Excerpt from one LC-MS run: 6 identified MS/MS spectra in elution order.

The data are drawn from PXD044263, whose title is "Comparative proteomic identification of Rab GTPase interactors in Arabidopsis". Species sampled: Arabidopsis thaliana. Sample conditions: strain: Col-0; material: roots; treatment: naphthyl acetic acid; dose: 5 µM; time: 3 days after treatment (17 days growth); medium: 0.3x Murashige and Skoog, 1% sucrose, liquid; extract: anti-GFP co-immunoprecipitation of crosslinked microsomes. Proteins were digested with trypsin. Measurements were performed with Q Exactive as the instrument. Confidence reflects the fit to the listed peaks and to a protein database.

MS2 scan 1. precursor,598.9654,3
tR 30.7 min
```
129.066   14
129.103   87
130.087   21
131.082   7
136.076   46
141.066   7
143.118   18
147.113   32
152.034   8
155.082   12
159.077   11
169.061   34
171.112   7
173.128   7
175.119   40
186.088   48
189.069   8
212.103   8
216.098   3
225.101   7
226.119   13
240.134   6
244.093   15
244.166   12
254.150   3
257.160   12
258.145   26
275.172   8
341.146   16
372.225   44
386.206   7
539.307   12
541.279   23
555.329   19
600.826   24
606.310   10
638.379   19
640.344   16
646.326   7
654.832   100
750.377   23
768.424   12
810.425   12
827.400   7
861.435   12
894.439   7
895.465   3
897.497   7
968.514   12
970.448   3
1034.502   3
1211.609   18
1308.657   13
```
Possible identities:
- GQMGLPGGEAEKVHEQK 99%
Identified fragments: y1-H2O+ at 129.103, y1-NH3+ at 130.087, int GL-CO at 143.118, y1+ at 147.113, int PG at 155.082, b2-NH3+ at 169.061, int GL at 171.112, b2+ at 186.088, int MG at 189.069, int PGG at 212.103, int GGE at 244.093, y2-H2O+ at 257.160, y2-NH3+ at 258.145, y2+ at 275.172, int PGGE at 341.146, y3-H2O+ at 386.206, y4+ at 541.279, y11++ at 606.310, y5+ at 640.344, y12-NH3++ at 646.326, y12++ at 654.832, y6+ at 768.424, y7+ at 897.497, y8+ at 968.514, y11+ at 1211.609, y12+ at 1308.657

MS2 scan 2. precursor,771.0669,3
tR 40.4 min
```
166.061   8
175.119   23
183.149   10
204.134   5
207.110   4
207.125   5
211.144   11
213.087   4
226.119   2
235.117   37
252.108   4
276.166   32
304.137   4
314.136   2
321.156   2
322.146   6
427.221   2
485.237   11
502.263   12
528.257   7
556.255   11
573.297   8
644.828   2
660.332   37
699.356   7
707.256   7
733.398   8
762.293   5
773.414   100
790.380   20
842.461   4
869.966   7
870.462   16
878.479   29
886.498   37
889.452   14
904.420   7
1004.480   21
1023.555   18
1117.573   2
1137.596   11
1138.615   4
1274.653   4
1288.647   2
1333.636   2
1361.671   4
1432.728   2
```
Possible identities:
- YASPHPILASHNHILSAPETR 99%
Identified fragments: y1+ at 175.119, int PI-CO at 183.149, a2+ at 207.110, int PH-CO at 207.125, int PI at 211.144, int PH at 235.117, int HN at 252.108, y2+ at 276.166, b3+ at 322.146, y4-NH3+ at 485.237, y4+ at 502.263, a5+ at 528.257, b5+ at 556.255, y5+ at 573.297, b12++ at 644.828, y6+ at 660.332, y7+ at 773.414, b16++ at 869.966, y16++ at 878.479, y8+ at 886.498, y9+ at 1023.555, y10+ at 1137.596, y11+ at 1274.653, b12+ at 1288.647, y12+ at 1361.671, y13+ at 1432.728

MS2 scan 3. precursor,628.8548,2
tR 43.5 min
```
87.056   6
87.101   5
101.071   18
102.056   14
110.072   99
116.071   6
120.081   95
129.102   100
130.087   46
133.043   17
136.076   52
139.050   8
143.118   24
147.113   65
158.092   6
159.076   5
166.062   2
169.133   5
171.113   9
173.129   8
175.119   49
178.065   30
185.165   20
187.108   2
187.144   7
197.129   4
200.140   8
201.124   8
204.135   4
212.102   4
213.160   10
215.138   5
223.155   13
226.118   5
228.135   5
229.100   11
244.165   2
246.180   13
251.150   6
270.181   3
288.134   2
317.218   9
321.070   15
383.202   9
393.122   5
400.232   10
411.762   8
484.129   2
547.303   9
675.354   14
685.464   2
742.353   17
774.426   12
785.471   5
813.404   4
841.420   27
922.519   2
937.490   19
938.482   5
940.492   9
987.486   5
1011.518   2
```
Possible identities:
- ASFEHGLVVAVK 99%
Identified fragments: E immonium at 102.056, H immonium at 110.072, F immonium at 120.081, y1-H2O+ at 129.102, y1-NH3+ at 130.087, int GL-CO at 143.118, y1+ at 147.113, b2+ at 159.076, int GL at 171.113, int LV-CO at 185.165, int LV at 213.160, y2+ at 246.180, int GLV at 270.181, b3-H2O+ at 288.134, y3+ at 317.218, y8++ at 411.762, y7+ at 685.464, b7+ at 742.353, b8+ at 841.420, b9+ at 940.492, b10+ at 1011.518

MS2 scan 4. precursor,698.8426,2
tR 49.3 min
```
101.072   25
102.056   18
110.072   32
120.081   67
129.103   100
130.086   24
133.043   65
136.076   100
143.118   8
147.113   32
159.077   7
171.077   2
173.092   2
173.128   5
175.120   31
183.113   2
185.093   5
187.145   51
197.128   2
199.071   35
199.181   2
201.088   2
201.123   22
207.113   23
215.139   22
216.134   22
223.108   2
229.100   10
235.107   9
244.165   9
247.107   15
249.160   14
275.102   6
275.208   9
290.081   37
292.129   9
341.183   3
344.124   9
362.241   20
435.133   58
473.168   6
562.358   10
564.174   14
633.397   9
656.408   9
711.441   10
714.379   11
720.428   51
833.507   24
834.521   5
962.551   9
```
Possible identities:
- [Gln->pyro-Glu]-QYC[Carbamidomethyl]ELSASLSKK 99%
Identified fragments: Q immonium at 101.072, E immonium at 102.056, y1-H2O+ at 129.103, y1-NH3+ at 130.086, C(cam) immonium at 133.043, Y immonium at 136.076, y1+ at 147.113, a2+ at 247.107, b2+ at 275.102, y2+ at 275.208, y3+ at 362.241, b3+ at 435.133, y5+ at 562.358, b4+ at 564.174, y6+ at 633.397, y7+ at 720.428, y8+ at 833.507, y9+ at 962.551

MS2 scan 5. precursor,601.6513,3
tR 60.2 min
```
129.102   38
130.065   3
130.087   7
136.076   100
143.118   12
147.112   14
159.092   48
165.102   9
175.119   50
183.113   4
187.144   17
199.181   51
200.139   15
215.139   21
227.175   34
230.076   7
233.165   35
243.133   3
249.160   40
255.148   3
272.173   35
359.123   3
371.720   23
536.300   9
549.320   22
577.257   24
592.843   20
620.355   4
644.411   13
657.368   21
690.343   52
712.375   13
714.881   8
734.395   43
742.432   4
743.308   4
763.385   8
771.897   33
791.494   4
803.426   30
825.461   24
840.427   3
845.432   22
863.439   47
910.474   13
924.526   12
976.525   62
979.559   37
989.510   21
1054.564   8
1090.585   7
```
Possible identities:
- LFNDELTLDNISRPR 99%
Identified fragments: y1+ at 175.119, a2+ at 233.165, y2-NH3+ at 255.148, y2+ at 272.173, int NDE at 359.123, y6++ at 371.720, y9++ at 536.300, y10++ at 592.843, y11++ at 657.368, y12++ at 714.881, y6+ at 742.432, y13-NH3++ at 763.385, y13++ at 771.897, y7-NH3+ at 840.427, y14++ at 845.432, y9-NH3+ at 1054.564

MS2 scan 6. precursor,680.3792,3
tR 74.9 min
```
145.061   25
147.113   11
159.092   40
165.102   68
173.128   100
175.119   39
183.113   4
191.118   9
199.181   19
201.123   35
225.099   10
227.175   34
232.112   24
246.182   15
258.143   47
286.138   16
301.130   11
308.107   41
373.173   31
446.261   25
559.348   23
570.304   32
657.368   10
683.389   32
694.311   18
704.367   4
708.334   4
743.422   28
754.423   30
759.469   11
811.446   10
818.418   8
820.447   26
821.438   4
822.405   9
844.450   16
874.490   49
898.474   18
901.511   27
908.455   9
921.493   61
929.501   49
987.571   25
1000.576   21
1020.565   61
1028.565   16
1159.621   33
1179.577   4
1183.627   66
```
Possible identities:
- VLRPGGYWVLSGPPINWK 90%
Identified fragments: y1+ at 147.113, W immonium at 159.092, y5+ at 657.368, b7+ at 743.422, y6+ at 754.423, y7+ at 811.446, y8+ at 898.474, b8+ at 929.501, a9+ at 1000.576, b9+ at 1028.565
Likely also present: FC[Carbamidomethyl]VLDSHYVTHLFTFR, 3+, precursor 681.34. Ions: y1+ at 175.119, b2+ at 308.107, y4+ at 570.304, y5+ at 683.389, y6+ at 820.447, y7+ at 921.493, y8+ at 1020.565, y9+ at 1183.627